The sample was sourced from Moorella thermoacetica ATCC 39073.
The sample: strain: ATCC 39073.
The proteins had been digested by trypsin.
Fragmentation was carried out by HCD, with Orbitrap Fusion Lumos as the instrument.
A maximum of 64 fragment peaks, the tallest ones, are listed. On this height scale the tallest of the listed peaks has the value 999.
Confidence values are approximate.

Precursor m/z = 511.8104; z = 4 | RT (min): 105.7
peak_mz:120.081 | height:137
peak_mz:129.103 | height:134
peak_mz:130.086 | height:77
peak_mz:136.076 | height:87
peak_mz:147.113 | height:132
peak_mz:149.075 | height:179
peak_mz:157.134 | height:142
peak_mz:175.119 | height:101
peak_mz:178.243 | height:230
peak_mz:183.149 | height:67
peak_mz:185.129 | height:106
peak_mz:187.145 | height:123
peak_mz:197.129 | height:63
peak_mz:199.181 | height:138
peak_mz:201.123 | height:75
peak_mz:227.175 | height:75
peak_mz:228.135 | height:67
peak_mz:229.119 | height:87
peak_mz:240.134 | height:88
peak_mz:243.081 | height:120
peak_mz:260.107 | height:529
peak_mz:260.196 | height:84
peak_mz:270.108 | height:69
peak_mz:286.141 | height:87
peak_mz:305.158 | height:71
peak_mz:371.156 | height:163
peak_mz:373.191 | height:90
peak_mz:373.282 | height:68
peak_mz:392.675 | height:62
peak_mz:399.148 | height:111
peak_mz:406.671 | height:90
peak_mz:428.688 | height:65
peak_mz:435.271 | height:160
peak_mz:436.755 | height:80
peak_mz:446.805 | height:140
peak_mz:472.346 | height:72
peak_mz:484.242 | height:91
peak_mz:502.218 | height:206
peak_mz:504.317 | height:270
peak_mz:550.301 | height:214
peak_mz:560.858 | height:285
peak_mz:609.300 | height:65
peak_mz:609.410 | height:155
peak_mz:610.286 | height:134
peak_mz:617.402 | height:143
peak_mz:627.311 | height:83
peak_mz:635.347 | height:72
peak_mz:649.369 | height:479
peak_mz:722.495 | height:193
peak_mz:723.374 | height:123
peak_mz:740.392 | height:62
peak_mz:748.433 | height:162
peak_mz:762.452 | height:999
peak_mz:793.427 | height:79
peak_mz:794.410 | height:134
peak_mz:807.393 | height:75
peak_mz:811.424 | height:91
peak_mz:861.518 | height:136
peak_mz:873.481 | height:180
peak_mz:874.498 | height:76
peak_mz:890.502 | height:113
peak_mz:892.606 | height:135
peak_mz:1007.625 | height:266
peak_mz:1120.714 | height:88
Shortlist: {"QKPGTDLALLN[+0.9840]GLLHVIIK": 0.99}
Formula: C94H162N24O26
Error: +1.6 ppm
Intensity explained: 41%
Bond coverage: 12 of 18
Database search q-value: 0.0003
Neutral mass: 2043.212 Da
Stretches of unproven order: Q1-D6, G12-L13
Peaks accounted for: [(147.113, "y1"), (260.196, "y2"), (373.282, "y3"), (187.145, "y3++"), (472.346, "y4"), (609.410, "y5"), (722.495, "y6"), (892.606, "y8"), (446.805, "y8++"), (1007.625, "y9"), (504.317, "y9++"), (1120.714, "y10"), (560.858, "y10++"), (617.402, "y11++"), (627.311, "b6"), (740.392, "b7"), (811.424, "b8"), (129.103, "y1-H2O"), (130.086, "y1-NH3"), (240.134, "b2-NH3"), (120.081, "b2-H2O++"), (609.300, "b6-H2O"), (610.286, "b6-NH3"), (305.158, "b6-H2O++"), (723.374, "b7-NH3"), (793.427, "b8-H2O"), (794.410, "b8-NH3"), (286.141, "internal LN[+0.9840]G"), (371.156, "internal PGTD"), (484.242, "internal PGTDL")]